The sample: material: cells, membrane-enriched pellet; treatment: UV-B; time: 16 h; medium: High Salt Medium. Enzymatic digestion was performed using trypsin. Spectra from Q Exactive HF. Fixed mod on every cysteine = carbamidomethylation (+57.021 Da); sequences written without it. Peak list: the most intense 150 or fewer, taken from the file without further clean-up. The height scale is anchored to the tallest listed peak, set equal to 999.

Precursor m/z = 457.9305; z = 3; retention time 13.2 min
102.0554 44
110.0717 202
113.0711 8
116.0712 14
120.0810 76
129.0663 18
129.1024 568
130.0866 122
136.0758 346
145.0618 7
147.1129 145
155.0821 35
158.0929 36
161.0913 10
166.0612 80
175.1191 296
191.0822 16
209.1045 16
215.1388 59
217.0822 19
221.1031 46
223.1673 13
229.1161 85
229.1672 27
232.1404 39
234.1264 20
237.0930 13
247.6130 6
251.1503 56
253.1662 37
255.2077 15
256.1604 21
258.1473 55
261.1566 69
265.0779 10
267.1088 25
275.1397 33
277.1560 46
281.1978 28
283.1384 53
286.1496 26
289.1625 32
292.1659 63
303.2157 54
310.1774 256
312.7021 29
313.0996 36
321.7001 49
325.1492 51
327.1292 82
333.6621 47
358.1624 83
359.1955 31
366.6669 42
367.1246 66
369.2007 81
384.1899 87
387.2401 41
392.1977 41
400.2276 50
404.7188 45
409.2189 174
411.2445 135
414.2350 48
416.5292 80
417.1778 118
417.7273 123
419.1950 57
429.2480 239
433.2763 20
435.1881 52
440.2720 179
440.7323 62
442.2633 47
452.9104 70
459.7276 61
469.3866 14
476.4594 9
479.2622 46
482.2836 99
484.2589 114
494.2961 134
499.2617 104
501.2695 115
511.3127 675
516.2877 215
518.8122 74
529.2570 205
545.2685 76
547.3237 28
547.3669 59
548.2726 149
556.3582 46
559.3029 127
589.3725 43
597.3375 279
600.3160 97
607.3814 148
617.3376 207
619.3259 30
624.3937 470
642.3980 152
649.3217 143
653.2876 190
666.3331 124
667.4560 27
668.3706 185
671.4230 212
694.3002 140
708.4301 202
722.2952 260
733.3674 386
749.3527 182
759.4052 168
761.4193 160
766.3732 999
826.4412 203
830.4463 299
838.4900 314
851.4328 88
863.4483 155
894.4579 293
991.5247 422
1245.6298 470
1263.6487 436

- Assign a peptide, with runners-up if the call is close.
  KYLEDVIAHKR (prob. 99%)

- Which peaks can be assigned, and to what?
  102.06 imm E | 110.07 imm H | 136.08 imm Y | 158.09 y1-NH3 | 175.12 y1 | 256.16 y4^2 | 275.14 b2-NH3 | 292.17 b2 | 303.22 y2 | 312.70 y5^2 | 358.16 LED internal | 387.24 b3-H2O | 440.27 y3 | 511.31 y4 | 516.29 b4-H2O | 624.39 y5 | 649.32 b5 | 838.49 y7
Likely interfering peptide: GPNDPKLEDAYR/3 at m/z 458.89, with 155.08 b2 | 409.22 y3 | 653.29 y5 | 766.37 y6 | 991.52 y8